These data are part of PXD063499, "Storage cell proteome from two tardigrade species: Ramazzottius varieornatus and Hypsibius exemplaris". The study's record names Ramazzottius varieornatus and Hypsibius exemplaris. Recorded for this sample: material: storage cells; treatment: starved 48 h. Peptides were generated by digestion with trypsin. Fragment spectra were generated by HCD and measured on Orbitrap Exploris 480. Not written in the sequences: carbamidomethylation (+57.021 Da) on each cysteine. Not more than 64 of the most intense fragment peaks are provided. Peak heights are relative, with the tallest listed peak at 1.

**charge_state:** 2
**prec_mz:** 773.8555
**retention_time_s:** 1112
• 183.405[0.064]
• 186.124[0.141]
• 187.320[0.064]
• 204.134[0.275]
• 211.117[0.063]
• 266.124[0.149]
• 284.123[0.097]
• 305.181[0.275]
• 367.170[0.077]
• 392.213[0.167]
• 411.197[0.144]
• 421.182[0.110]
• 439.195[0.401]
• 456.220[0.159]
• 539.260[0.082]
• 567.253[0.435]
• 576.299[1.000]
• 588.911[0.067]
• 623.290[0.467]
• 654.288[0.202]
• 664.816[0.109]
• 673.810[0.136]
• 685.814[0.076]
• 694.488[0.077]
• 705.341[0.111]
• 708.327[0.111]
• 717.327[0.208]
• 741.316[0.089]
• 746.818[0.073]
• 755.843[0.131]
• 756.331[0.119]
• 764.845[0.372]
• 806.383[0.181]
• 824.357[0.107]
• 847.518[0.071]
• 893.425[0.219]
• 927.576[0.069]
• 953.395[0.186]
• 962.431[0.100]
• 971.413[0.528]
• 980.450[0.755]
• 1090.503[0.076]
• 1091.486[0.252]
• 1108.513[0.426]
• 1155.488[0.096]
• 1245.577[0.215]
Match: [Acetyl]-ASTHQSSTEPSSTGK
Estimated confidence: high, 99%
Runners-up: n/a
PTMs: acetylation on the N-terminus; Elemental formula: C61H99N19O28; Calculated monoisotopic mass: 1545.6907 Da; Precursor error: +3.7 ppm; Explained intensity: 89%; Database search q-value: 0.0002; Measured neutral mass: 1545.696 Da; Order not fixed by the main ion series: P10-S11, G14-K15
Interpreted peaks: {"204.134": "y2 +GK", "305.181": "y3 +T", "392.213": "y4 +S", "576.299": "y6 +PS", "705.341": "y7 +E", "806.383": "y8 +T", "893.425": "y9 +S", "980.450": "y10 +S", "1108.513": "y11 +Q", "1245.577": "y12 +H", "623.290": "y12++", "673.810": "y13++ +T", "717.327": "y14++ +S", "439.195": "b4", "567.253": "b5 +Q", "654.288": "b6 +S", "741.316": "b7 +S", "971.413": "b9 +TE", "1155.488": "b11 +PS", "186.124": "y2-H2O", "962.431": "y10-H2O", "1090.503": "y11-H2O", "1091.486": "y11-NH3", "664.816": "y13-H2O++", "708.327": "y14-H2O++", "284.123": "b3-H2O", "421.182": "b4-H2O", "824.357": "b8-H2O", "953.395": "b9-H2O", "411.197": "a4", "539.260": "a5", "764.845": "prec-H2O++", "266.124": "internal HQ", "367.170": "internal THQ"}